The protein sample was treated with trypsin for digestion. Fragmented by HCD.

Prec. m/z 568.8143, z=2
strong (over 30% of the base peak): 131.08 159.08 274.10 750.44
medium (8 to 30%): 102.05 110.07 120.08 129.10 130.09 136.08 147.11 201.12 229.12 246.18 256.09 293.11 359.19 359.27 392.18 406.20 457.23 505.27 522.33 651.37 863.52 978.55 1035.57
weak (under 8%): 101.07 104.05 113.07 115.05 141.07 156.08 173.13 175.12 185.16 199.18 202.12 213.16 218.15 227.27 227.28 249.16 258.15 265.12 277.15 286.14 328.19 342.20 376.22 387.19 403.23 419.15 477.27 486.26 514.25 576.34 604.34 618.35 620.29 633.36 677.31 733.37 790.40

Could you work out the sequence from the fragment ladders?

Precursor m/z = 568.8143, charge = 2+, neutral mass = 1135.614 Da.

y ions: C-terminus first, starting mass water plus a proton (19.018):
y1 147.11: +128.09 = K
y2 246.18: +99.07 = V
y3 359.27: +113.09 = L/I
y4 522.33: +163.06 = Y
y5 651.37: +129.04 = E
y6 750.44: +99.07 = V
y7 863.52: +113.08 = L/I
y8 978.55: +115.03 = D
y9 1035.57: +57.02 = G
The gap from the last y ion to the whole peptide (MH+) is 101.05, which corresponds to T

b-ion ladder, read starting at the N-terminus, from a single proton (1.007):
b2 159.08: +158.07 = tentatively A + S, or G + T, order unknown
b3 274.10: +115.02 = D
b4 387.19: +113.09 = L/I
b5 486.26: +99.07 = V

The assignment is TGDIVEYLVK, and calculation gives its mass as 1135.612 Da. The ladders do not distinguish L from I.

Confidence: very high
Ions assigned: 274.10 [b3]; 750.44 [y6]; 159.08 [b2]; 131.08 [a2]; 651.37 [y5]; 392.18 [int. VEY]; 147.11 [y1]; 201.12 [int. DI-28]; 229.12 [int. DI]; 522.33 [y4]; 505.27 [int. IVEY]; 129.10 [y1-18]; 246.18 [y2]; 978.55 [y8]; 359.27 [y3]; 863.52 [y7]; 1035.57 [y9]; 130.09 [y1-17]; 406.20 [int. EYL]; 359.19 [a4]; 293.11 [int. EY]; 457.23 [int. DIVE]; 102.05 [imm(E)]; 256.09 [b3-18]; 136.08 [imm(Y)]; 277.15 [int. YL]; 387.19 [b4]; 213.16 [int. IV]; 342.20 [int. IVE]; 633.36 [y5-18]; 328.19 [int. DIV]; 286.14 [int. GDI]; 185.16 [int. IV-28]; 249.16 [int. YL-28]; 486.26 [b5]; 141.07 [b2-18]; 376.22 [int. YLV]; 265.12 [int. EY-28]